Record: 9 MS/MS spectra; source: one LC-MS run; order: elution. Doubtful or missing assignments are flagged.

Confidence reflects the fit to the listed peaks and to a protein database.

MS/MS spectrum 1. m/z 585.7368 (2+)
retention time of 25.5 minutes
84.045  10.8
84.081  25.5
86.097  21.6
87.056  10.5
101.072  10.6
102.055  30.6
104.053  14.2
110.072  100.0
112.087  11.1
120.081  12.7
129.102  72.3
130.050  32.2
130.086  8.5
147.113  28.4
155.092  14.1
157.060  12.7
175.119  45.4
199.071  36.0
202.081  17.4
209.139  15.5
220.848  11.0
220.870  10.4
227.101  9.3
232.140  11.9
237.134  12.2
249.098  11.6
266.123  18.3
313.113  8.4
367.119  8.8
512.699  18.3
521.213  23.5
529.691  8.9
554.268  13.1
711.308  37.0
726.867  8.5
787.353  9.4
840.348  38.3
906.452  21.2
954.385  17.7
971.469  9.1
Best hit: no confident match
Neutral mass: 1169.459 Da

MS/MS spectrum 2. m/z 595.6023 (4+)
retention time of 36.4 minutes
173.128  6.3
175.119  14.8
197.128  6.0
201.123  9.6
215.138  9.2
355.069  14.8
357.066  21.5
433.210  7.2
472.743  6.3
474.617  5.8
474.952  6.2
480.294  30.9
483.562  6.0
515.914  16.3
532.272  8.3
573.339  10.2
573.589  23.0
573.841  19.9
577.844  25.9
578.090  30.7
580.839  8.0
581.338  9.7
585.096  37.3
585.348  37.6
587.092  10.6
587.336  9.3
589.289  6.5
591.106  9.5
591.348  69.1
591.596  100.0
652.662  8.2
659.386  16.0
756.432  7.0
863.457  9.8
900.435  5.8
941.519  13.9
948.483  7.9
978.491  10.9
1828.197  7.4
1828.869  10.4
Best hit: no reliable match
Neutral mass: 2378.380 Da

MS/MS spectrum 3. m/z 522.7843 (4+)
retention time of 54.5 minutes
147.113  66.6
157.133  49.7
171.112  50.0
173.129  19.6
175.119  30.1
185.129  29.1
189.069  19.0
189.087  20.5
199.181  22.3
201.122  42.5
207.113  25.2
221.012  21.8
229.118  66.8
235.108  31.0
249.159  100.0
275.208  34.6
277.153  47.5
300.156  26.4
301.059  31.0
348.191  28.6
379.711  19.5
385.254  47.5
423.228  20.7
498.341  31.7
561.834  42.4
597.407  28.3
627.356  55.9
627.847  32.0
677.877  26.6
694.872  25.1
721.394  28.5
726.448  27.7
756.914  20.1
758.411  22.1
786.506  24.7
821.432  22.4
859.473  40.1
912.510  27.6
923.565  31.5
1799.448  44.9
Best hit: no confident match
Neutral mass: 2087.108 Da
Some peaks fit a peptide that may have been co-isolated: MGEEVIPLR/2 at m/z 522.28, with y1 175.119, b2 189.069, y3 385.254, y4 498.341, y5 597.407, y6 726.448, y8 912.510

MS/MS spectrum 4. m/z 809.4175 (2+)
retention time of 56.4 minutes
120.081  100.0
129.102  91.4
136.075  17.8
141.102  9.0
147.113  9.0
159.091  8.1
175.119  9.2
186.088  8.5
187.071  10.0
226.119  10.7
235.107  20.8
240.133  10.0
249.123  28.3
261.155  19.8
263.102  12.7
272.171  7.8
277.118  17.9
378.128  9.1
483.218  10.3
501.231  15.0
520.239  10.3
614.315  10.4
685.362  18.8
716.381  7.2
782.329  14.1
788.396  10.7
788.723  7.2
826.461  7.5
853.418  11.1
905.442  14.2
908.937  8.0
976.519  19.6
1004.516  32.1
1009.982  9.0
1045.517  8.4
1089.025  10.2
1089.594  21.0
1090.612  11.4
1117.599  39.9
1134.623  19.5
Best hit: KGFRLDTDDGQLPR - 55%; or none of these - 45%
Neutral mass: 1616.820 Da
Matched peaks: [(120.081, "F immonium"), (175.119, "y1"), (272.171, "y2"), (685.362, "y6")]

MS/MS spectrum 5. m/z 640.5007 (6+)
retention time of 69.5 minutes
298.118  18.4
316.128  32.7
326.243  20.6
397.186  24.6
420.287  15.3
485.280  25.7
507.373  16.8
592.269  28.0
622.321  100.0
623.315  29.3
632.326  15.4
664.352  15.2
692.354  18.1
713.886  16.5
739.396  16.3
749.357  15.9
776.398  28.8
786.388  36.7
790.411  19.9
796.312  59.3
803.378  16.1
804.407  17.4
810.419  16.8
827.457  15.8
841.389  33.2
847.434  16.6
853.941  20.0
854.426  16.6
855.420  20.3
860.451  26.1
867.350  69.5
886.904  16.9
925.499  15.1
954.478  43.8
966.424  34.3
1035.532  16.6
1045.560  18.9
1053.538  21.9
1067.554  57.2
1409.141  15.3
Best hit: no confident match
Neutral mass: 3836.961 Da

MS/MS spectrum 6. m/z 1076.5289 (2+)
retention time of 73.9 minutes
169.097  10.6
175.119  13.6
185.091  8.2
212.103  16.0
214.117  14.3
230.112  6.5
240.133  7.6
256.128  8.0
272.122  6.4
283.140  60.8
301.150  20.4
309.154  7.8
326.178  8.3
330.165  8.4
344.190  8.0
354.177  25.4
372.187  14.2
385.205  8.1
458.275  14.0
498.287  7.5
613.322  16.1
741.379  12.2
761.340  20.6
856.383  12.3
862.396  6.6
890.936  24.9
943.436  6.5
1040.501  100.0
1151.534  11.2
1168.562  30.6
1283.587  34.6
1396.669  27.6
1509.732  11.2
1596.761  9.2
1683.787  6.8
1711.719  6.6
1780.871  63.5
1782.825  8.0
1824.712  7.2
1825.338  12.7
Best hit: no reliable match
Neutral mass: 2151.043 Da

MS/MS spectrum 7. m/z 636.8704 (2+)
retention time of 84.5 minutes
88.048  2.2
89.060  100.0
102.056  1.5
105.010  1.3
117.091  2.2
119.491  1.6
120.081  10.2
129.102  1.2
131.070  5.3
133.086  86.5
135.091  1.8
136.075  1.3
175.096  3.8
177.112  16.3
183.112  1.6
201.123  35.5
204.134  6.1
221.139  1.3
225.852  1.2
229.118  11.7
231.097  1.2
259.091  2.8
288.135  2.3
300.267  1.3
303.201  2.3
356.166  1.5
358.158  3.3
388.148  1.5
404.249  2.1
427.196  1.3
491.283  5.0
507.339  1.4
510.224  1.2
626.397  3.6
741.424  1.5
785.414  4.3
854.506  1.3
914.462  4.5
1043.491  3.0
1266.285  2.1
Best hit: no peptide assigned
Neutral mass: 1271.726 Da
Some peaks fit a peptide that may have been co-isolated: DLEEFFSTVGK/2 at m/z 636.31, with y2 204.134, b2 229.118, y3 303.201, b3 358.158, y4 404.249, y5 491.283, y7 785.414, y8 914.462

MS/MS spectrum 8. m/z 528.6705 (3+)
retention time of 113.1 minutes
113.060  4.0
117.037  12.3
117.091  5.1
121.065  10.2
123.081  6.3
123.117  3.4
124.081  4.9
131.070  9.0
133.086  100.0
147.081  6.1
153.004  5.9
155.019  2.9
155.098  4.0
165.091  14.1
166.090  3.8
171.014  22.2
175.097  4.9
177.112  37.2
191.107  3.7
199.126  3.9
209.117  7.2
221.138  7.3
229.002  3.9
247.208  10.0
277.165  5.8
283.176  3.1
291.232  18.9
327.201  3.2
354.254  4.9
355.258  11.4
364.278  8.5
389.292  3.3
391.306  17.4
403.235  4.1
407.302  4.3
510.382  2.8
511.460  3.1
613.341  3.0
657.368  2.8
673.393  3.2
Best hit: not identified
Neutral mass: 1582.990 Da

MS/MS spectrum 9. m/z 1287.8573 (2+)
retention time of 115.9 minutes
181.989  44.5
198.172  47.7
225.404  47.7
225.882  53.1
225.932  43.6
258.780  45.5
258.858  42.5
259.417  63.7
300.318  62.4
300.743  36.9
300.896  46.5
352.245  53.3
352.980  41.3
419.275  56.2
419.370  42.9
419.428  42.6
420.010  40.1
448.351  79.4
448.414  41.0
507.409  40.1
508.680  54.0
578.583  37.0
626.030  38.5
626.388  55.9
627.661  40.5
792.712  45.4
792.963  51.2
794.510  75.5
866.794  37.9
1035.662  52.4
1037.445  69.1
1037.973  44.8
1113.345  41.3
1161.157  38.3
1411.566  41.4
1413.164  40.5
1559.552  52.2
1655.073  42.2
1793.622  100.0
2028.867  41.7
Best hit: none found
Neutral mass: 2573.700 Da

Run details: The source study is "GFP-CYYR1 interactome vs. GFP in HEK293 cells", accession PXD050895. Sample: Homo sapiens. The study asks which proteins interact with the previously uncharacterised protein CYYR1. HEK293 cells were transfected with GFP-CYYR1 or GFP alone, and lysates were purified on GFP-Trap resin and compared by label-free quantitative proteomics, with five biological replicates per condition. Sample conditions: strain: HEK293; material: cell lysate; extract: GFP-Trap affinity pull-down. The digest was prepared with trypsin. The measurements used Q Exactive HF-X as the mass spectrometer and HCD for fragmentation.